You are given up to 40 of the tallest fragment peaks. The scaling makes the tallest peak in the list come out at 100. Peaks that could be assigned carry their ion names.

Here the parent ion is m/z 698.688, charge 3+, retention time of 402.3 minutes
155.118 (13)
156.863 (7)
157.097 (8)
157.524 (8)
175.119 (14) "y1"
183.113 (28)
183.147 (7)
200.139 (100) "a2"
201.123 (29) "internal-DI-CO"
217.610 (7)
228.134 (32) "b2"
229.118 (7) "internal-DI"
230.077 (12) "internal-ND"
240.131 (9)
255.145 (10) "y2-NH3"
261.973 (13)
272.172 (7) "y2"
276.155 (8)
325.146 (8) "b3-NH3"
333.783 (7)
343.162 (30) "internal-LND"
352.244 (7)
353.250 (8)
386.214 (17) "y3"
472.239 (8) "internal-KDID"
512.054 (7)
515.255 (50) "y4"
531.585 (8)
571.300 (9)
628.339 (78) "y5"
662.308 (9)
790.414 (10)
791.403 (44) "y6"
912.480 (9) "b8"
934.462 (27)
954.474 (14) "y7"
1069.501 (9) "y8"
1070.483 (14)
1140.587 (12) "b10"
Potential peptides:
1. NLNDIVKDIDYYIENPR [firm]
Elemental formula: C93H144N24O31; Calculated monoisotopic mass: 2093.0429 Da; From protein: U4/U6 small nuclear ribonucleoprotein Prp31 (TRIADDRAFT_20768, B3RML9); Location: 65-81; Residues the ladder does not order: N1-L2, N3-D8

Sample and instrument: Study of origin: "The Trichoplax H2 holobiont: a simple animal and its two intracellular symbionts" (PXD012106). The sample analysed here came from Trichoplax sp. H2. Enzyme used for proteolysis: trypsin. Mass spectrometer Q Exactive, fragmentation HCD.